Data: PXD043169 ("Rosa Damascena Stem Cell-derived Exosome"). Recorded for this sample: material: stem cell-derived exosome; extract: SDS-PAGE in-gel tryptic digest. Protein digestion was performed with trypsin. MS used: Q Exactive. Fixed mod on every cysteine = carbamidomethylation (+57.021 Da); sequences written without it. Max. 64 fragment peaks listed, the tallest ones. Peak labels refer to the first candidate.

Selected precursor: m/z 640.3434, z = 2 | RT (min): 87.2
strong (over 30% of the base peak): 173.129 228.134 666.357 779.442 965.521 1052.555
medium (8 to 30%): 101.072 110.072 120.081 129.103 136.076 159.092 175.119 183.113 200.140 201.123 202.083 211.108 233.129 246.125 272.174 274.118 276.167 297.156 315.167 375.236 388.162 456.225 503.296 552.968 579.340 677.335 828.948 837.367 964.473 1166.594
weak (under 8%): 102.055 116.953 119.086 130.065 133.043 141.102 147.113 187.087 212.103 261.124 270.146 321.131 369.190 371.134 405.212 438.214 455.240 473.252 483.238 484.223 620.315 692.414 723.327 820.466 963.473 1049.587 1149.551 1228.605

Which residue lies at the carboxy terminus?
Arginine [R].

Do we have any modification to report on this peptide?
No reportable modification.

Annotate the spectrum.
101.07	Q immonium
136.08	Y immonium
159.09	W immonium
173.13	internal VT-CO
175.12	y1+
183.11	internal VT-H2O
200.14	a2+
201.12	internal VT
202.08	internal NS
211.11	b2-NH3+
228.13	b2+
246.13	internal SW-CO
274.12	internal SW
276.17	y2+
297.16	b3-H2O+
315.17	b3+
375.24	y3+
388.16	internal NSW
405.21	internal IYQ
483.24	b4-H2O+
484.22	b4-NH3+
503.30	y4+
666.36	y5+
779.44	y6+
965.52	y7+
1052.56	y8+
1166.59	y9+

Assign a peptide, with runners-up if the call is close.
  INSWIYQVTR: 0.99

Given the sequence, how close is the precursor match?
Referenced to the computed m/z of 640.3433, the error is +0.1 ppm.